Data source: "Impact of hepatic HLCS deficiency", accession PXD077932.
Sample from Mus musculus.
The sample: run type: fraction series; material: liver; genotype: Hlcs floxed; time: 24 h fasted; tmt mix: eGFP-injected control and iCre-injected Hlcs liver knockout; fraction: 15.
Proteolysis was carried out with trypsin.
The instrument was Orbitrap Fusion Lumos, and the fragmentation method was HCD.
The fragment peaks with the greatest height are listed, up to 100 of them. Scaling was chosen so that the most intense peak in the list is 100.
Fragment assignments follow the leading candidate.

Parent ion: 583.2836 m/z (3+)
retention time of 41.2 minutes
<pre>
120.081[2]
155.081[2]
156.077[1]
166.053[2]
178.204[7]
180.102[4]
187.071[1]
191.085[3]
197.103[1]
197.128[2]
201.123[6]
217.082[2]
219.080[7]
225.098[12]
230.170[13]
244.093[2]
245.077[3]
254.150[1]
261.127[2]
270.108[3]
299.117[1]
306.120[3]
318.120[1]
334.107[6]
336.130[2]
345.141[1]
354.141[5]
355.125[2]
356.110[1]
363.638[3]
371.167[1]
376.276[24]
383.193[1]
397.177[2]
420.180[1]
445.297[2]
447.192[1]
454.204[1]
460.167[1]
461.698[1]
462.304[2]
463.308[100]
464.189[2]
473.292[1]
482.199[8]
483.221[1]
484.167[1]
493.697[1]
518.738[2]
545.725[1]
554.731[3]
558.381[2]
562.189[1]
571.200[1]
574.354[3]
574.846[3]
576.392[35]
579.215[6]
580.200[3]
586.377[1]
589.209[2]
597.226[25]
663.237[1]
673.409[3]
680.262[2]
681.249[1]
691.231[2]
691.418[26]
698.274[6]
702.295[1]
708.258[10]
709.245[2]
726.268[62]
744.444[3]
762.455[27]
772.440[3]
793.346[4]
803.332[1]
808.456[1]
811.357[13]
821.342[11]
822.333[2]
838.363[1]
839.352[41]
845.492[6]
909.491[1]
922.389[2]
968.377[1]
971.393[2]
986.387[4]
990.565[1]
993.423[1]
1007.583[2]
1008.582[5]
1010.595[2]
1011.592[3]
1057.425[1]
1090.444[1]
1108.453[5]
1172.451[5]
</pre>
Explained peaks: y1 +K(+229.16) (376.276), y2 +S (463.308), y3 +I (576.392), y4 +D (691.418), y5 +A (762.455), y6 +M(+15.99) (909.491), b2 +HS (225.098), b3 +E (354.141), b4 +Q (482.199), b5 +D (597.226), b5++ (299.117), b6 +E (726.268), b6++ (363.638), b7 +L (839.352), b7++ (420.180), b8 +M(+15.99) (986.387), b8++ (493.697), b9 +A (1057.425), b10 +D (1172.451), y2-H2O (445.297), y3-H2O (558.381), y4-H2O (673.409), y5-H2O (744.444), y6-CH4SO (845.492), b3-H2O (336.130), b4-H2O (464.189), b5-H2O (579.215), b5-NH3 (580.200), b6-H2O (708.258), b6-NH3 (709.245), b6-NH3++ (355.125), b7-H2O (821.342), b7-NH3 (822.333), b8-CH4SO (922.389), b8-H2O (968.377), b9-CH4SO (993.423), b10-CH4SO (1108.453), a2 (197.103), a4 (454.204), a6 (698.274), a7 (811.357), internal-AD (187.071), internal-M(+15.99)A-CO (191.085), internal-IS (201.123), internal-SE (217.082), internal-M(+15.99)A (219.080), internal-QD (244.093), internal-DE (245.077), internal-LM(+15.99) (261.127), internal-M(+15.99)AD (334.107), internal-SEQ (345.141), internal-LM(+15.99)AD (447.192), internal-SEQD (460.167), cleaved tag (230.170)
Best candidate: HSEQDELM(+15.99)ADISK(+229.16)
Probability correct: 0.99
Calculated monoisotopic mass: 1746.8297 Da | Bond coverage: 11 of 12 | Protein's organism: Mus musculus | Measured neutral mass: 1746.829 Da | Order not shown by the fragments: H1-S2